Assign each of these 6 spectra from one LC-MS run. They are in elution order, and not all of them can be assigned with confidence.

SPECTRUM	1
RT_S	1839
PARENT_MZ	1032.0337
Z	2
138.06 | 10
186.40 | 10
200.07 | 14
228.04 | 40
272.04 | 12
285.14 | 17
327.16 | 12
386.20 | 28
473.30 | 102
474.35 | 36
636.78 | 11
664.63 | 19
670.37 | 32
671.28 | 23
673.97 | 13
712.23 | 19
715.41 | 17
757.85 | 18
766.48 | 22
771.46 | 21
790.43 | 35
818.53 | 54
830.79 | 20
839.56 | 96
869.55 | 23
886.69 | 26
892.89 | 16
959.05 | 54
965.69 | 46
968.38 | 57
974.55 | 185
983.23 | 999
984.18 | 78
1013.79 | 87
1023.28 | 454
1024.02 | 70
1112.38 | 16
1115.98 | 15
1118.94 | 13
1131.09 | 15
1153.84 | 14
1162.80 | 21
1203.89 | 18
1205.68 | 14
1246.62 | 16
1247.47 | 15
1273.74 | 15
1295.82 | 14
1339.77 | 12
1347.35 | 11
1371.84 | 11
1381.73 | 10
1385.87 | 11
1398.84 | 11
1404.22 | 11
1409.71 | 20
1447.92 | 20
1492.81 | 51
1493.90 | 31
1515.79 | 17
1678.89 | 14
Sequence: NLGTPTSSTPRPSIT(ph)PTKK, 0.80; or NLGTPTSSTPRPS(ph)ITPTKK, 0.05; or NLGTPTSST(ph)PRPSITPTKK, 0.05
Marked peaks for the leading candidate: b2 (228.04), b4 (386.20), y4 (473.30), y4 isotope (474.35), y15-H3PO4^2 (790.43), y15^2 (839.56), y17-H3PO4^2 (869.55), b18^2 (959.05), y18^2 (974.55), p-H3PO4^2 (983.23), p-H2O^2 (1023.28), y13-H3PO4 (1381.73), b14 (1409.71), b15-H3PO4 (1492.81), b15-H3PO4 isotope (1493.90)

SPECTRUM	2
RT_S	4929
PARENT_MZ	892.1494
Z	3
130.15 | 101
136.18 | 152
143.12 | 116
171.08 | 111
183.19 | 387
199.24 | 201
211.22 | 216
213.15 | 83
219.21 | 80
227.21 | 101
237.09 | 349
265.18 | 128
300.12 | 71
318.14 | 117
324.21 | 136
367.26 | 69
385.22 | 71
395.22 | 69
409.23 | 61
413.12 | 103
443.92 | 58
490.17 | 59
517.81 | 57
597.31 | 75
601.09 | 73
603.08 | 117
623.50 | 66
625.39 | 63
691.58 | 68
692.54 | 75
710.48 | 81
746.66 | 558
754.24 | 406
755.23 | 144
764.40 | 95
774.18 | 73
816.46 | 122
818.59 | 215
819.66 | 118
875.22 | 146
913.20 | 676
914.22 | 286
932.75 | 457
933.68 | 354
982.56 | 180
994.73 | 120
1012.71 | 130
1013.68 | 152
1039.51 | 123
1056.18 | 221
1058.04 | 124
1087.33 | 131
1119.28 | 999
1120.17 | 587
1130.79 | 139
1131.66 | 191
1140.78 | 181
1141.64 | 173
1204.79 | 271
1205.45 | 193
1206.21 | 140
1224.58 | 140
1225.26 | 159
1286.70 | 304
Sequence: LLPIPDSLPISPDDGQHADIYKLR at M+1, 0.45
Marked peaks: Y immonium (136.18), a2 (199.24), b4^2 (219.21), b2 (227.21), b3 (324.21), a4 (409.23), y10^2 (601.09), y5 (692.54), y20^3 (746.66), y13^2 (764.40), y22^3 (816.46), y16^2 (913.20), b19-H2O^2 (982.56), y20^2 (1119.28), y22^2 (1224.58)

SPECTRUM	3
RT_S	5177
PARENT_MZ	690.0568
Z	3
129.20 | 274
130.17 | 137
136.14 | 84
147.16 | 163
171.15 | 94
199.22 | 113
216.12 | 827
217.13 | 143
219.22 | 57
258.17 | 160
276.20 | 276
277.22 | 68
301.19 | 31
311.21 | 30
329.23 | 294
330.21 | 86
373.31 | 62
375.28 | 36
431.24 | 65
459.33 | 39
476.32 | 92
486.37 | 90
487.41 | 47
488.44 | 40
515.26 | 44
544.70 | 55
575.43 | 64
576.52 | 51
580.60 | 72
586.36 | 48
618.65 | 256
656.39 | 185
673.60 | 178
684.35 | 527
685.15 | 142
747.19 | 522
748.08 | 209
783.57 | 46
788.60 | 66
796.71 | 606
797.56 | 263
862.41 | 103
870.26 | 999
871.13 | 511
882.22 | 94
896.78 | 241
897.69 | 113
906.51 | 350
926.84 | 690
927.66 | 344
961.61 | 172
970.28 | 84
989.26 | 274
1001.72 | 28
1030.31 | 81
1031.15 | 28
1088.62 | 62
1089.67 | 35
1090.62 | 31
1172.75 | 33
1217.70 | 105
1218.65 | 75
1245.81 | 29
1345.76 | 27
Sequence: TNLFVFKELLTRLSEEK at M+1, 0.99
Mods: none
Chemical formula: C95H155N23O28
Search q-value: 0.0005
Organism: Mus musculus
Residues the ladder does not order: T11-L13, S14-E15
Marked peaks: y1-H2O (129.20), y1 (147.16), b2-NH3 (199.22), b2 (216.12), y2-H2O (258.17), y2 (276.20), a3 (301.19), b3-H2O (311.21), b3 (329.23), b4-NH3 (459.33), b4 (476.32), b5 (575.43), y14^3 (580.60), y16^3 (656.39), y11^2 (673.60), y12^2 (747.19), b13^2 (788.60), y13^2 (796.71), y7 (862.41), y14^2 (870.26), b15^2 (896.78), y15^2 (926.84), y9 (1088.62), y9 isotope (1089.67), y10 (1217.70), y10 isotope (1218.65), y11 (1345.76)

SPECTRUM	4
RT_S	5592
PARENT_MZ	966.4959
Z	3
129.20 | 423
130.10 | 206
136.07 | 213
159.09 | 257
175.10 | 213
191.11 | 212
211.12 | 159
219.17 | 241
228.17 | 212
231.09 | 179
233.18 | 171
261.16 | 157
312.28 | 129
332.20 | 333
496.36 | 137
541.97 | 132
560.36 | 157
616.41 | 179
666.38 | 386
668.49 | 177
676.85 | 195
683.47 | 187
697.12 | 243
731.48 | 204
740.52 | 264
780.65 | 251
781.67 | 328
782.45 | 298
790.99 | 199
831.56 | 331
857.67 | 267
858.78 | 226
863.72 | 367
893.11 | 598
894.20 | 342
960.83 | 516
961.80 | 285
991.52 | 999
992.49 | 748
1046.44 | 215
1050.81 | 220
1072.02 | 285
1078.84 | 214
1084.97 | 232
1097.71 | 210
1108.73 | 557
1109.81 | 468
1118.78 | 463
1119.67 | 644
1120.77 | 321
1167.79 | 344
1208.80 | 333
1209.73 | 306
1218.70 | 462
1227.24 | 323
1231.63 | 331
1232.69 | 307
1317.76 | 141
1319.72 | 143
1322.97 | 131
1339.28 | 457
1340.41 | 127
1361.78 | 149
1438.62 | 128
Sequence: FAILTDPNSNDGLVTVVKPIDFETNR with a sodium ion in place of a proton (+21.982 Da) (unlocalised), 0.90
Organism: Mus musculus
Marked peaks: y1 (175.10), a2 (191.11), b2 (219.17), b3 (332.20), y8^2 (496.36), y9^2 (560.36), y5 (666.38), b6 (683.47), b14-H2O^2 (731.48), b14^2 (740.52), b15^2 (790.99), b16-H2O^2 (831.56), p-H2O^3 (960.83), y8 (991.52), y8 isotope (992.49), y9 (1119.67), y9 isotope (1120.77), y10 (1218.70), y22^2 (1227.24), y11 (1317.76)

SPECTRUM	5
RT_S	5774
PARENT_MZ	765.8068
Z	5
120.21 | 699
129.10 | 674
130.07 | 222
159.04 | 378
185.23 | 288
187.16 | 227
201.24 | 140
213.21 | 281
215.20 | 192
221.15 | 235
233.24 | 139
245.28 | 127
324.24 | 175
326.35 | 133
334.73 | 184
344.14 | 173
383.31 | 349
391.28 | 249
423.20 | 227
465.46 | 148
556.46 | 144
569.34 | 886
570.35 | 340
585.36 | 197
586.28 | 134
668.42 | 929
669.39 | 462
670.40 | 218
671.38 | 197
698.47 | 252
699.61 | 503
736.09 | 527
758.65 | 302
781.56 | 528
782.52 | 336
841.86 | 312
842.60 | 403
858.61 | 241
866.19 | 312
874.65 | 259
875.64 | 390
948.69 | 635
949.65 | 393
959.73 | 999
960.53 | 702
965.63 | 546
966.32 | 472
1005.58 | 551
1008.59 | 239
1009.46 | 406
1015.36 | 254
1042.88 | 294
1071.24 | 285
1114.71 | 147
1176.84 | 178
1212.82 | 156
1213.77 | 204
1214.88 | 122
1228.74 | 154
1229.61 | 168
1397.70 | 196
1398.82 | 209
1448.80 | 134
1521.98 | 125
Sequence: KIETLLTEWN(deam)KNPDMLFTIHPVDGTFLVWHVK at M+2, 0.50; or KIETLLTEWNKN(deam)PDMLFTIHPVDGTFLVWHVK at M+2, 0.35
Organism: Mus musculus
Marked peaks for the leading candidate: F immonium (120.21), y1-H2O (129.10), W immonium (159.04), y5^2 (334.73), y3 (383.31), y6^2 or b7-H2O^2 (391.28), y4 (569.34), y4 isotope (570.35), b5 (585.36), y5 (668.42), y5 isotope (669.39), b6 (698.47), y12^2 (699.61), y6 (781.56), y6 isotope (782.52), b21^3 (841.86), b14^2 (842.60), y16^2 (948.69), y24^3 or b25^3 (966.32), y26^3 (1042.88), b9 (1114.71), y20^2 (1176.84), b20^2 (1213.77), b10 (1229.61), y12 or b24^2 (1397.70), b26^2 (1521.98)

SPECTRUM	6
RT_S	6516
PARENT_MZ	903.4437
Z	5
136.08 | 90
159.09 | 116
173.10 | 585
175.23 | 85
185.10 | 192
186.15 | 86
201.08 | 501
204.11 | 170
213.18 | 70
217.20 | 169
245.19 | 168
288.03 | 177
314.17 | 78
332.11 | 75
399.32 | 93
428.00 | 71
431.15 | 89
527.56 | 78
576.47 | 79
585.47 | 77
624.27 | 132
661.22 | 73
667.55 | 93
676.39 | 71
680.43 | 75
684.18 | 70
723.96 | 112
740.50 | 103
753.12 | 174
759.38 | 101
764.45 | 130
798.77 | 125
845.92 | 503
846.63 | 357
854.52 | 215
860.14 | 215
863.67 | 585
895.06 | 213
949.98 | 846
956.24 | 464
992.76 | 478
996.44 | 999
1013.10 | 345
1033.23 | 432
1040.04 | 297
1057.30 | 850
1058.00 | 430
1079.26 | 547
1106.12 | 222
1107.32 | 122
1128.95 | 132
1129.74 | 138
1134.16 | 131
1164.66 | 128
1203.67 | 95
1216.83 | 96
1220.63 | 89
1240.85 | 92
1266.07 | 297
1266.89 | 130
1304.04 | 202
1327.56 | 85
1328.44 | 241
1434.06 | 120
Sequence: SLSPFWGEEYTVHLPLDFHHLAFYVLDEDTVGHDDIIGK at M+1, 0.99
Mods: none
Chemical formula: C211H299N49O62
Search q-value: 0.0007
Organism: Mus musculus
Residues the ladder does not order: S1-L2, P4-E8, Y10-L14, P15-L16, D17-F23, Y24-V25, L26-E28, T30-V31, H33-I37, G38-K39
Marked peaks: Y immonium (136.08), W immonium (159.09), a2 (173.10), b2 (201.08), y2 (204.11), b3 (288.03), y7^2 (399.32), y8^2 (428.00), y10^2 (527.56), y11^2 (585.47), y20^3 or b19^3 (753.12), y21^3 or b20^3 (798.77), y8 (854.52), y16^2 (895.06), y25^3 (956.24), b25^3 (996.44), b9 (1033.23), y20^2 or b19^2 (1128.95), y31^3 (1203.67), y23^2 (1328.44), y25^2 (1434.06)

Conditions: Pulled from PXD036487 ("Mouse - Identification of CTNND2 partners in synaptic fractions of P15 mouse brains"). Organism of origin: Mus musculus. The sample: strain: Swiss; material: brain synaptic membrane fraction; time: postnatal day 15. Cleavage enzyme: trypsin. Fragmentation was carried out by HCD, with Orbitrap Fusion as the instrument. Fragments were measured at unit resolution, so match them within 0.5 m/z.